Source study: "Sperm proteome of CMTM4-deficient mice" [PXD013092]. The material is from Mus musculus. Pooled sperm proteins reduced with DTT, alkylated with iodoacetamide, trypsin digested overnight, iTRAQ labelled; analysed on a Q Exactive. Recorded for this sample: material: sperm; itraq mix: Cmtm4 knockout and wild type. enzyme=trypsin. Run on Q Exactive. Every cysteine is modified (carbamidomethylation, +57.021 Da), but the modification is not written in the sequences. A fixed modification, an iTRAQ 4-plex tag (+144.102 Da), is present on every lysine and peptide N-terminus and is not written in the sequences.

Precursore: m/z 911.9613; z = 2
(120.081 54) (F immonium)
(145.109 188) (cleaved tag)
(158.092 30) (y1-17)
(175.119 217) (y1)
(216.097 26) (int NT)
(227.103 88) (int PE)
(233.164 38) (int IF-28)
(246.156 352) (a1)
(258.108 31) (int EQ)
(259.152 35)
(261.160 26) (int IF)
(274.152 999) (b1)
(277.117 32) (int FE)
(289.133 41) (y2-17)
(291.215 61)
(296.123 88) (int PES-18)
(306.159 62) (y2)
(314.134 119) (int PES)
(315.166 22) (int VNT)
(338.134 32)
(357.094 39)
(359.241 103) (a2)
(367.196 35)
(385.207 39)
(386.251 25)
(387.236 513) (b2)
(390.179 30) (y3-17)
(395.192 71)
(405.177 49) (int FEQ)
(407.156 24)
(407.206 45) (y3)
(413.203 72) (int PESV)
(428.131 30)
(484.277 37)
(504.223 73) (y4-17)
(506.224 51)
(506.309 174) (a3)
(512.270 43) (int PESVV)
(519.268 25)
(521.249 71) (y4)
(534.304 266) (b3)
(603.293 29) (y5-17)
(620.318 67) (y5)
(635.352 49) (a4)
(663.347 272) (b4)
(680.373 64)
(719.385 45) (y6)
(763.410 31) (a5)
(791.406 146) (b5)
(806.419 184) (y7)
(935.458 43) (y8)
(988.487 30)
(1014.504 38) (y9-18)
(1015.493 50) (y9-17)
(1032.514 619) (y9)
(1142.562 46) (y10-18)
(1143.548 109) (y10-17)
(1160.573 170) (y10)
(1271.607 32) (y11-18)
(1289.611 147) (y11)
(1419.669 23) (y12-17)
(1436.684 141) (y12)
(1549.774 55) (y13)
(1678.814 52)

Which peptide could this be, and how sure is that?
EIFEQPESVVNTMR [0.99]

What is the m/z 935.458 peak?
m/z 935.458: y8, the last 8 residues (ESVVNTMR), charge 1+.

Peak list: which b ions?
b1, b2, b3, b4 and b5.

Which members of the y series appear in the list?
y1, y2, y3, y4, y5, y6, y7, y8, y9, y10, y11, y12 and y13.